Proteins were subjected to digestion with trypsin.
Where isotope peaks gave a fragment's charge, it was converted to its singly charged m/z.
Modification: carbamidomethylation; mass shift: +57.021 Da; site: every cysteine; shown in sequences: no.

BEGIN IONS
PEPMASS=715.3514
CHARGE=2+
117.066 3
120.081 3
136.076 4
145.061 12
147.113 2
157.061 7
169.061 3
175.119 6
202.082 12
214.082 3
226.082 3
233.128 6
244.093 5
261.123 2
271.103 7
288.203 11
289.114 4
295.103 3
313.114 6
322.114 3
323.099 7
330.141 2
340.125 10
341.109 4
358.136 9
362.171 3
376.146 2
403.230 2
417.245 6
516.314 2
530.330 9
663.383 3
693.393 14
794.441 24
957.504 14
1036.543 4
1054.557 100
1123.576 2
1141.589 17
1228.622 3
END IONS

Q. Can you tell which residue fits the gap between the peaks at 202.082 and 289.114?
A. The spacing of 87.032 matches serine (S), whose residue mass is 87.032.

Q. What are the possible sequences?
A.
  SGGSSPYTYLELR [confident, 99%]

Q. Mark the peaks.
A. a_2 at 117.066; imm(Y) at 136.076; b_2 at 145.061; y_1 at 175.119; b_3 at 202.082; PY-CO internal at 233.128; PY internal at 261.123; b_4-H2O at 271.103; y_2 at 288.203; b_4 at 289.114; b_5-H2O at 358.136; PYT internal at 362.171; b_5 at 376.146; y_3 at 417.245; y_4 at 530.330; y_5 at 693.393; y_6 at 794.441; y_7 at 957.504; y_8-H2O at 1036.543; y_8 at 1054.557; y_9-H2O at 1123.576; y_9 at 1141.589; y_10 at 1228.622

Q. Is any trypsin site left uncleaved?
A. Missed sites: 0.

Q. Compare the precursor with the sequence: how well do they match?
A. The calculated m/z equals 715.3515; accordingly, the error equals -0.2 ppm.

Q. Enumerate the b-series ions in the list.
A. b2, b3, b4 and b5.